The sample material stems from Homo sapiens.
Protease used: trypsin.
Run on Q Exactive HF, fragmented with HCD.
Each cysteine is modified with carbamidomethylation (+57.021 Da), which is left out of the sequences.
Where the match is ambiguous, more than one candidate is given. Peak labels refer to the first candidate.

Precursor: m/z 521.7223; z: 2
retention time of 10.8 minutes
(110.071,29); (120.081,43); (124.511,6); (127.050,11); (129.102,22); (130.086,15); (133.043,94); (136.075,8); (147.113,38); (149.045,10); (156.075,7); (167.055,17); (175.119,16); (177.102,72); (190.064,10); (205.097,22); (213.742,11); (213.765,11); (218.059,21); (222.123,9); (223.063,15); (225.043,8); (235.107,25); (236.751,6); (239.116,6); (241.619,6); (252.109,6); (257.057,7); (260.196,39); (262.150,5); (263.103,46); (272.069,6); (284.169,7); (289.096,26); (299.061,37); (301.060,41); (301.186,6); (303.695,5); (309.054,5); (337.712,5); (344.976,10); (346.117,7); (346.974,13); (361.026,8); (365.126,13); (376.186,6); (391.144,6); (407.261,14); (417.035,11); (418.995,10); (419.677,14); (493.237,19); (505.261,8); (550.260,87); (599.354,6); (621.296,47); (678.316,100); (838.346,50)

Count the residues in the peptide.
It has 11 residues.

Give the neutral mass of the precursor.
1041.430 Da. Working: subtract the proton mass 1.00728 from the m/z, then multiply by 2.

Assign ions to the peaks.
y1 at 175.12, y2 at 262.15, y5 at 493.24, y6 at 550.26, y7 at 621.30, y8 at 678.32, y9 at 838.35, y9^2 at 419.68, b2 at 205.10, b3 at 365.13, a2 at 177.10, int(CG-28) at 190.06, int(CG) at 218.06, int(CGA) at 289.10, int(CGAG) at 346.12, imm F at 120.08, imm C(cam) at 133.04

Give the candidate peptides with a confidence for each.
1) GFCGAGGSSSR (confidence 0.99)

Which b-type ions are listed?
b2 and b3.